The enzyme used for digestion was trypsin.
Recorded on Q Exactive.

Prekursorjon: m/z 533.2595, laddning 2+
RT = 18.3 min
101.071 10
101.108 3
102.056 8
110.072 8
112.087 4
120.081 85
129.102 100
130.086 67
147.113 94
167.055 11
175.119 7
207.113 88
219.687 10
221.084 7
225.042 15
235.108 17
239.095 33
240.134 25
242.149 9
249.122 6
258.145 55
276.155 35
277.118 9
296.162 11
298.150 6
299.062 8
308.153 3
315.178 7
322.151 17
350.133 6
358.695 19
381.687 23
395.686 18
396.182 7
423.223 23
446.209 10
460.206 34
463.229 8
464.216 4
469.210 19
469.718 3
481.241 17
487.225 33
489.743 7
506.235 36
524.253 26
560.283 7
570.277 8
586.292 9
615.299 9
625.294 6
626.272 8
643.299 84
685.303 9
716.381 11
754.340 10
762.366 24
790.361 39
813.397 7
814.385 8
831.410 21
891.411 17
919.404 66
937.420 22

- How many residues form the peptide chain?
  Residue count: 8.

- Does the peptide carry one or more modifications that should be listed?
  Negative.

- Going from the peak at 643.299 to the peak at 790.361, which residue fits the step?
  Taking the difference yields 147.062, in agreement with phenylalanine (F), residue mass 147.068.

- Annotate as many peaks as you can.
  101.108 (K immonium), 102.056 (E immonium), 110.072 (H immonium), 112.087 (R-NH3 immonium), 120.081 (F immonium), 129.102 (y1-H2O), 130.086 (y1-NH3), 147.113 (y1), 207.113 (a2), 235.108 (b2), 249.122 (FE-CO internal), 258.145 (y2-H2O), 276.155 (y2), 277.118 (FE internal), 322.151 (b5^2), 350.133 (b3), 358.695 (y5^2), 395.686 (b6^2), 423.223 (y3), 460.206 (b7^2), 489.743 (y7^2), 506.235 (b4), 524.253 (precursor-H2O^2), 560.283 (y4), 570.277 (RHFE internal), 615.299 (a5), 626.272 (b5-NH3), 643.299 (b5), 716.381 (y5), 762.366 (a6), 790.361 (b6), 813.397 (y6-H2O), 814.385 (y6-NH3), 831.410 (y6), 891.411 (a7), 919.404 (b7)

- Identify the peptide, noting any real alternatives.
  {"SFDRHFEK": "99%"}

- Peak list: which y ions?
  y1, y2, y3, y4, y5, y6 and y7.

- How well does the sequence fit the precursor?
  Error +0.5 ppm vs. calculated m/z 533.2592.

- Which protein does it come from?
  Apolipoprotein B-100 (APOB, P04114), residues 3203 to 3210.